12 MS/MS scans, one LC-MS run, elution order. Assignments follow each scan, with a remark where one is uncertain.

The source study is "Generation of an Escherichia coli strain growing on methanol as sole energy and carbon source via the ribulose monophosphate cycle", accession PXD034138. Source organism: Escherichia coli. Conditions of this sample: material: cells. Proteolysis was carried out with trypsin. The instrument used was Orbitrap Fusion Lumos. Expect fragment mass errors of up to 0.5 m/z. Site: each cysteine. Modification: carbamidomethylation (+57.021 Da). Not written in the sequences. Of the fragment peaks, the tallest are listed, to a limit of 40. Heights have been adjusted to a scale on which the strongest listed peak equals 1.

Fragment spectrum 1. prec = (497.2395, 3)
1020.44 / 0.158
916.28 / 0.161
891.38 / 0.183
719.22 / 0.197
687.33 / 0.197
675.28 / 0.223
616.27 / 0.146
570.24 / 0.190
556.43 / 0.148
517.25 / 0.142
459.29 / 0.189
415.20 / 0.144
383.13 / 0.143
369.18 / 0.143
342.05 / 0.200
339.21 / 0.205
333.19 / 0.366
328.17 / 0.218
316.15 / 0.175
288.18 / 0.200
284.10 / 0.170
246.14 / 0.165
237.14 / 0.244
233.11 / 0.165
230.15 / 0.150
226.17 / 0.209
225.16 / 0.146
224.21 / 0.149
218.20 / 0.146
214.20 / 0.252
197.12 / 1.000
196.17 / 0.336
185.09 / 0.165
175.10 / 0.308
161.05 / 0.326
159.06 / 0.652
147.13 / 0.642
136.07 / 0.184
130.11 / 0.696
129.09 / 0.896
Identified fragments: 129.09 = y1-H2O, 147.13 = y1, 159.06 = imm W, 214.20 = a2, 224.21 = b2-H2O, 333.19 = y2, 339.21 = b3-H2O, 570.24 = b10-H2O++
Sequence: QLDNGQSREEWK
P(correct): 60%

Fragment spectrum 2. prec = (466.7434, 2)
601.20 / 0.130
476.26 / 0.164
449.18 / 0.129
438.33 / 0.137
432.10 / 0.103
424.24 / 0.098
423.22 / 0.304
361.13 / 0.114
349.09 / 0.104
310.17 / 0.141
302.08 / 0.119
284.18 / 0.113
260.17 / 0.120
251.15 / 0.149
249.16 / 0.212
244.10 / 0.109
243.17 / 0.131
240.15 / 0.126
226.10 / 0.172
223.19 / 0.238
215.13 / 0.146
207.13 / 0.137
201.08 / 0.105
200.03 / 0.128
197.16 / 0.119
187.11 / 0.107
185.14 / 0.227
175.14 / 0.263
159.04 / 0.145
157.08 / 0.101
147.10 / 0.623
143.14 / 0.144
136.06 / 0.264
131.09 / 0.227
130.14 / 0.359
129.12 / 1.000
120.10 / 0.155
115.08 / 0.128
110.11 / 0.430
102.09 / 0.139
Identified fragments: 129.12 = y1-H2O, 147.10 = y1, 159.04 = a2, 187.11 = b2, 243.17 = y2-NH3, 260.17 = y2, 284.18 = b3-NH3, 361.13 = y3, 438.33 = y7++, 476.26 = y4
Sequence: GENRDTIK
P(correct): 90%

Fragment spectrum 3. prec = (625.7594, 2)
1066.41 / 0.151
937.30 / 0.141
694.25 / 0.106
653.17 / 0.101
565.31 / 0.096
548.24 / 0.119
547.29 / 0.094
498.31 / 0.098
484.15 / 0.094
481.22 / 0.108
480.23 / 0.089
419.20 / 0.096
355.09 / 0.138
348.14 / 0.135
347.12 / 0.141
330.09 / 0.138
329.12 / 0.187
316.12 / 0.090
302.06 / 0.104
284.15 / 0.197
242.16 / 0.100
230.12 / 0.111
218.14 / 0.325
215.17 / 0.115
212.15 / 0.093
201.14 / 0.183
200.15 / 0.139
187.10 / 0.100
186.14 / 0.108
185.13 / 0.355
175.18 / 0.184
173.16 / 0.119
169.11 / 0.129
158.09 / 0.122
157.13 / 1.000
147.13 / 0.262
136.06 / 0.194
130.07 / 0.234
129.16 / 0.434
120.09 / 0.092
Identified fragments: none made
Sequence: unknown

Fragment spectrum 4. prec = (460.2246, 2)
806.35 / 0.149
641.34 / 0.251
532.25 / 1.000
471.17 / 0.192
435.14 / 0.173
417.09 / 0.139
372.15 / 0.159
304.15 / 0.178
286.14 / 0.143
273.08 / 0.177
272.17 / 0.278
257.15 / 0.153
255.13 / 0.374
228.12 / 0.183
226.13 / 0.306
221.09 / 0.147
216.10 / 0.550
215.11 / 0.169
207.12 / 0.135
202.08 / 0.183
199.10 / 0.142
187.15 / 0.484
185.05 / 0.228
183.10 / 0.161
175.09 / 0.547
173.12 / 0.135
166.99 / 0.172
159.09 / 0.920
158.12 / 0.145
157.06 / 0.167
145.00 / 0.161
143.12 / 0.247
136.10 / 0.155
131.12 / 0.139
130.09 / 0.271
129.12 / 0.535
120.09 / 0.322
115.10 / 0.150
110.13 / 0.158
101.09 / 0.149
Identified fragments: 136.10 = imm Y, 157.06 = y1-H2O, 159.09 = imm W, 175.09 = y1, 185.05 = b2-NH3, 202.08 = b2, 255.13 = y2-NH3, 272.17 = y2, 435.14 = y3, 532.25 = y4
Sequence: SNWPYPR
P(correct): 95%

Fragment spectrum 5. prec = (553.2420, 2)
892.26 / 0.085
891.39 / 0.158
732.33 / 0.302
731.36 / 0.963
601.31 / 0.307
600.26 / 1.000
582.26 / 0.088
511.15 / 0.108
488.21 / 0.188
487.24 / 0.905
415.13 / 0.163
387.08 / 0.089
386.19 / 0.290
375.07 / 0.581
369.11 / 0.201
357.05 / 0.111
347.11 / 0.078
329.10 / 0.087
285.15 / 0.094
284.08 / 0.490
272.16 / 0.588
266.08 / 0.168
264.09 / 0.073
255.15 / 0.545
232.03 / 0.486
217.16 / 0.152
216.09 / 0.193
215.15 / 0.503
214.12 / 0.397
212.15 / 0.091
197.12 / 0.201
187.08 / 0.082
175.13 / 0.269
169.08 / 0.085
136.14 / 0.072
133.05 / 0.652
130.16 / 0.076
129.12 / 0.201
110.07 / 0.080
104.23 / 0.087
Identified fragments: none made
Sequence: no reliable match

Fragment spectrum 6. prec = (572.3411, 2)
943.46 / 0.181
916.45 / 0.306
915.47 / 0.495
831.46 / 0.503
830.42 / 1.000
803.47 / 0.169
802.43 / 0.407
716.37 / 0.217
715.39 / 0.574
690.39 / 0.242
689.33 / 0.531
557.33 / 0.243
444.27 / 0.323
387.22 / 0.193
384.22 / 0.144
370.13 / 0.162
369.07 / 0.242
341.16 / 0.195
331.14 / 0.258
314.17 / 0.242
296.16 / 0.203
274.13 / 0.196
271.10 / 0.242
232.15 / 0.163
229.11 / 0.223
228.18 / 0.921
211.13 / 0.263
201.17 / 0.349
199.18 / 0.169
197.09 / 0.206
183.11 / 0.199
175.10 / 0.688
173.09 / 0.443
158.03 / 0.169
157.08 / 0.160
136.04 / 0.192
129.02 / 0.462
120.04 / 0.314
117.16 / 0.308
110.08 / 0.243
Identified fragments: none made
Sequence: no peptide assigned

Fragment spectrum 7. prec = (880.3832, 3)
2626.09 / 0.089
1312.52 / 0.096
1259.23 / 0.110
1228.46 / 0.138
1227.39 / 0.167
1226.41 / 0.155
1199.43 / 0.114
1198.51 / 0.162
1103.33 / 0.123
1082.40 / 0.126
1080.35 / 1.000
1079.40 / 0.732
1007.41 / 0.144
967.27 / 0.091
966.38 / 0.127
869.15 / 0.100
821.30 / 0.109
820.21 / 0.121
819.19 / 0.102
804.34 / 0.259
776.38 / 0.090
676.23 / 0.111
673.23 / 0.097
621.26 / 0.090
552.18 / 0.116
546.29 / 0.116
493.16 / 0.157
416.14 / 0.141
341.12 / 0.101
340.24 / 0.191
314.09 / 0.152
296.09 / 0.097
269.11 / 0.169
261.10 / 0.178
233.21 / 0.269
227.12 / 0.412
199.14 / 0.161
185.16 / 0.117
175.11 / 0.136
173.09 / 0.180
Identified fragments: none made
Sequence: no peptide assigned

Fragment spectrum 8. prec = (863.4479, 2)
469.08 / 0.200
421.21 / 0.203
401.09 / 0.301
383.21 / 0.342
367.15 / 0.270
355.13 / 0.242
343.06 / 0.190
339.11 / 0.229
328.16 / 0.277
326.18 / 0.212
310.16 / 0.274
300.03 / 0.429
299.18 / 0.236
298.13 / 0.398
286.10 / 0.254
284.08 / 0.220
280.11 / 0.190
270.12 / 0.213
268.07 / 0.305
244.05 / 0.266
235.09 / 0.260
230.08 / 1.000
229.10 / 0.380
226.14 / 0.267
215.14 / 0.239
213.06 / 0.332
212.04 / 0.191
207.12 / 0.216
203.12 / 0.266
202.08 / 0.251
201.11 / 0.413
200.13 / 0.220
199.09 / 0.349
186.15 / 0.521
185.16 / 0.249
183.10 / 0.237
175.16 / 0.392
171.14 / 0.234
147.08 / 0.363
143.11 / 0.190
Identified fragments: 147.08 = y1, 212.04 = b2-H2O, 213.06 = b2-NH3, 230.08 = b2, 310.16 = y2, 326.18 = b3-NH3, 343.06 = b3, 383.21 = b4-NH3, 421.21 = y3-H2O
Sequence: DNIGKPMATLFVEYK
P(correct): 25%

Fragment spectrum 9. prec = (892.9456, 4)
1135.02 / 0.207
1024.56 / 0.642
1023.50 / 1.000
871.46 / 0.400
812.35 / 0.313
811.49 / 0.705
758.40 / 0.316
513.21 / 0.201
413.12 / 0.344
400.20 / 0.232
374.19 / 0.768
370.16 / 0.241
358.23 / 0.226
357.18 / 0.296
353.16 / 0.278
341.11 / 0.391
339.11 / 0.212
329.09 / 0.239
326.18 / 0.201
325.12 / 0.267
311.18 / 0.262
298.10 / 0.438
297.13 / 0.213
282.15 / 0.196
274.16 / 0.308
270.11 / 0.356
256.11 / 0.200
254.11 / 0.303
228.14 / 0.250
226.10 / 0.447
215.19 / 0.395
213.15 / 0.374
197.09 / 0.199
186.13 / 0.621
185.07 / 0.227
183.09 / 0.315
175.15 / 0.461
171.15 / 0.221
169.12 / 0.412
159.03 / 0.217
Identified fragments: none made
Sequence: no reliable match

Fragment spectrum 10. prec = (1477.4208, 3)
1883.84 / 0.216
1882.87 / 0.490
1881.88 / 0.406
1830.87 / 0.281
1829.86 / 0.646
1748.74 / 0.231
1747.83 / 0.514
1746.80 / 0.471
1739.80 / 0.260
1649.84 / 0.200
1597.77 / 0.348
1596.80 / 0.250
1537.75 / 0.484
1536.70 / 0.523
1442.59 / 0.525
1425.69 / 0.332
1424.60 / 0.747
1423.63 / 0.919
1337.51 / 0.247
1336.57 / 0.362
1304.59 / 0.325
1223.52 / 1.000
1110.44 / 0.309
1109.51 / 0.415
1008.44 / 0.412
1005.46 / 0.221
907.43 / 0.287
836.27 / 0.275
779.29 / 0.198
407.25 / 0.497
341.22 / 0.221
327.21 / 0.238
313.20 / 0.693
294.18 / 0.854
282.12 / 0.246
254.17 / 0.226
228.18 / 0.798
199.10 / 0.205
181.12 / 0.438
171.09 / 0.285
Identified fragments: none made
Sequence: not identified

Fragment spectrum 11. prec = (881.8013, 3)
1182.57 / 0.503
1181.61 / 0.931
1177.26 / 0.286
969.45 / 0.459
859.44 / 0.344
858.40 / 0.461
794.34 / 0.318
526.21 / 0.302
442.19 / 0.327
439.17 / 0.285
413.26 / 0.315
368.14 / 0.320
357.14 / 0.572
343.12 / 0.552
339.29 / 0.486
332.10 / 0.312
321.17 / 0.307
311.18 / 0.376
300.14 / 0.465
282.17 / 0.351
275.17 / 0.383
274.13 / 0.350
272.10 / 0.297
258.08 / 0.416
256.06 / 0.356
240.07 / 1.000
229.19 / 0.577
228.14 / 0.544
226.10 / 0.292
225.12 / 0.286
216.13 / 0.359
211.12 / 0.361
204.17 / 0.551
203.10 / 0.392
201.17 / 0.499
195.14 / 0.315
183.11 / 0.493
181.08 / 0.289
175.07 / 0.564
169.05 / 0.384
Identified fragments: 204.17 = y2, 240.07 = b2-H2O, 258.08 = b2, 275.17 = y3, 357.14 = b3, 1181.61 = y11, 1182.57 = y11 isotope
Sequence: EKVEAAMAELNYIPNRVAQQLAGK
P(correct): 60%

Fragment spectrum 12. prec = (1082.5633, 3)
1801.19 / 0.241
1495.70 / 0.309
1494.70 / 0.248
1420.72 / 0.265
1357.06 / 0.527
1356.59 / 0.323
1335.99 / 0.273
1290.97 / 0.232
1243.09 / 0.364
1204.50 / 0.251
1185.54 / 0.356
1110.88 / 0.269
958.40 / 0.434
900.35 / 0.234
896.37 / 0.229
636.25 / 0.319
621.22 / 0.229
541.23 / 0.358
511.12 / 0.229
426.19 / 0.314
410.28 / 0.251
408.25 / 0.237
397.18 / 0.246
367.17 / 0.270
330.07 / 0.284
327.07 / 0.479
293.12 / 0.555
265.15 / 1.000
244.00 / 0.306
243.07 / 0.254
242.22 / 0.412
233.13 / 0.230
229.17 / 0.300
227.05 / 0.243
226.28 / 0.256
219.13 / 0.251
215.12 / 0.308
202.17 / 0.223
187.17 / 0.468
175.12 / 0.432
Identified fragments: 175.12 = y1, 229.17 = y2-NH3, 265.15 = a2, 293.12 = b2, 327.07 = y3-H2O, 900.35 = y17++, 958.40 = y9, 1185.54 = y22++, 1243.09 = y23++, 1357.06 = y25++, 1420.72 = y26++, 1494.70 = y14-NH3
Sequence: EYLKLDDNTIEISVTPNRADCLGIIGVAR
P(correct): 85%